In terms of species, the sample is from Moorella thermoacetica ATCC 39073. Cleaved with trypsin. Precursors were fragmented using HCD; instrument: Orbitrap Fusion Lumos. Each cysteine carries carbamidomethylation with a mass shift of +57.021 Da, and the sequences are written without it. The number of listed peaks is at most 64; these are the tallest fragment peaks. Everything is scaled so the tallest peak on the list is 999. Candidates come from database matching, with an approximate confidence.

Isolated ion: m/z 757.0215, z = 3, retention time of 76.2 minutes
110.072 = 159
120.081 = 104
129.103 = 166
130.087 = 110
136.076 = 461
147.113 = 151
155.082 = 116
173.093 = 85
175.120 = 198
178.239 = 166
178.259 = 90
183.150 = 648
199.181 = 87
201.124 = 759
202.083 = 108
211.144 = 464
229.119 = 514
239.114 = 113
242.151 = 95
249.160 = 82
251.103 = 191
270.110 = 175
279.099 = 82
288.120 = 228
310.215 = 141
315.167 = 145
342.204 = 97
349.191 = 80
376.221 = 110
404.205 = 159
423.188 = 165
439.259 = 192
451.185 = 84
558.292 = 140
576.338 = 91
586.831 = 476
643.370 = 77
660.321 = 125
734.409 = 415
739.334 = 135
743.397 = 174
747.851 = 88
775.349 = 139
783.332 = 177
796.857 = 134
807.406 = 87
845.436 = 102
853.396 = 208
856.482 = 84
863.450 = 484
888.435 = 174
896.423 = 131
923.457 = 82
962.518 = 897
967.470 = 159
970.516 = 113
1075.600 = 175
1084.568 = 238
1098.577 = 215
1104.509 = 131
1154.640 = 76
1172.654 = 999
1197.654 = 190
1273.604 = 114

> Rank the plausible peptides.
ATDYIIN[+0.9840]GSQTHALGFDDAMK
Probability: 0.98

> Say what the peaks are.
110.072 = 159 [imm. H]
120.081 = 104 [imm. F]
129.103 = 166 [y1-H2O]
130.087 = 110 [y1-NH3]
136.076 = 461 [imm. Y]
147.113 = 151 [y1]
155.082 = 116 [b2-H2O]
173.093 = 85 [b2]
175.120 = 198 [?]
178.239 = 166 [?]
178.259 = 90 [?]
183.150 = 648 [?]
199.181 = 87 [?]
201.124 = 759 [?]
202.083 = 108 [?]
211.144 = 464 [?]
229.119 = 514 [?]
239.114 = 113 [?]
242.151 = 95 [int ALG]
249.160 = 82 [?]
251.103 = 191 [?]
270.110 = 175 [b3-H2O]
279.099 = 82 [?]
288.120 = 228 [b3]
310.215 = 141 [?]
315.167 = 145 [?]
342.204 = 97 [int IIN[+0.9840]]
349.191 = 80 [y3]
376.221 = 110 [?]
404.205 = 159 [?]
423.188 = 165 [a4]
439.259 = 192 [?]
451.185 = 84 [b4]
558.292 = 140 [?]
576.338 = 91 [?]
586.831 = 476 [?]
643.370 = 77 [?]
660.321 = 125 [?]
734.409 = 415 [?]
739.334 = 135 [y14++]
743.397 = 174 [?]
747.851 = 88 [?]
775.349 = 139 [b7-NH3]
783.332 = 177 [y7]
796.857 = 134 [y15++]
807.406 = 87 [?]
845.436 = 102 [?]
853.396 = 208 [y16++]
856.482 = 84 [?]
863.450 = 484 [?]
888.435 = 174 [?]
896.423 = 131 [y8]
923.457 = 82 [?]
962.518 = 897 [?]
967.470 = 159 [y9]
970.516 = 113 [?]
1075.600 = 175 [?]
1084.568 = 238 [?]
1098.577 = 215 [?]
1104.509 = 131 [y10]
1154.640 = 76 [?]
1172.654 = 999 [?]
1197.654 = 190 [?]
1273.604 = 114 [?]